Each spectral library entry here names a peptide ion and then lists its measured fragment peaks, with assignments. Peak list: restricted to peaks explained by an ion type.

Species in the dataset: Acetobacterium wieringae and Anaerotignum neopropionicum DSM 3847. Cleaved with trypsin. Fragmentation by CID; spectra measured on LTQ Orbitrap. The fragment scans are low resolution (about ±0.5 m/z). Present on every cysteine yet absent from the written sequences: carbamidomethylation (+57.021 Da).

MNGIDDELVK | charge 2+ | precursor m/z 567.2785
- 246.25; 4 y2
- 471.35; 4 y4-NH3
- 488.41; 3 y4
- 558.47; 100 precursor-H2O++
- 603.34; 5 y5
- 629.16; 3 b6-NH3
- 718.39; 36 y6
- 831.43; 3 y7
- 888.42; 26 b8 or y8
- 987.39; 4 b9
- 1002.54; 8 y9
Assignment confidence: 0.99

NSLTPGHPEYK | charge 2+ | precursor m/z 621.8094
- 202.00; 2 b2
- 297.19; 2 b3-H2O
- 310.27; 6 y2
- 315.12; 12 b3
- 398.21; 6 b4-H2O
- 414.39; 8 y7++
- 416.20; 13 b4
- 464.77; 3 y8++
- 536.34; 14 y4
- 613.07; 51 precursor-H2O++
- 707.25; 9 b7
- 708.42; 2 b7 M+1
- 730.38; 3 y6
- 809.42; 4 y7-H2O
- 827.45; 100 y7
- 828.44; 15 y7 M+1
- 928.39; 31 y8
- 929.48; 6 y8 M+1
- 933.31; 9 b9
- 934.50; 4 b9 M+1
- 1096.57; 3 b10
Assignment confidence: 0.99

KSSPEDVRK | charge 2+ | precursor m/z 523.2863
- 372.43; 10 y6++ or b7++
- 384.29; 8 y3-H2O
- 402.38; 97 y3
- 415.79; 11 y7++
- 450.45; 22 b8++ or y8-H2O++
- 459.29; 58 y8++
- 499.32; 5 y4-H2O
- 514.59; 100 precursor-H2O++
- 626.42; 18 b6-H2O
- 644.27; 98 b6
- 645.28; 3 b6 M+1
- 743.49; 37 y6
- 744.49; 3 y6 M+1
- 812.55; 4 y7-H2O
- 830.51; 24 y7
- 899.53; 12 b8
- 917.50; 68 y8
Assignment confidence: 0.99

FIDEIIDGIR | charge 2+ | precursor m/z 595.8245
- 233.22; 13 a2
- 261.04; 12 b2
- 345.30; 12 y3
- 460.42; 21 y4
- 505.03; 15 b4
- 573.40; 55 y5
- 586.86; 9 precursor-H2O++
- 618.18; 15 b5
- 668.33; 21 y6-H2O
- 686.39; 16 y6
- 731.35; 12 b6
- 815.54; 11 y7
- 846.25; 10 b7
- 930.45; 100 y8
- 1016.38; 19 b9
Assignment confidence: 0.99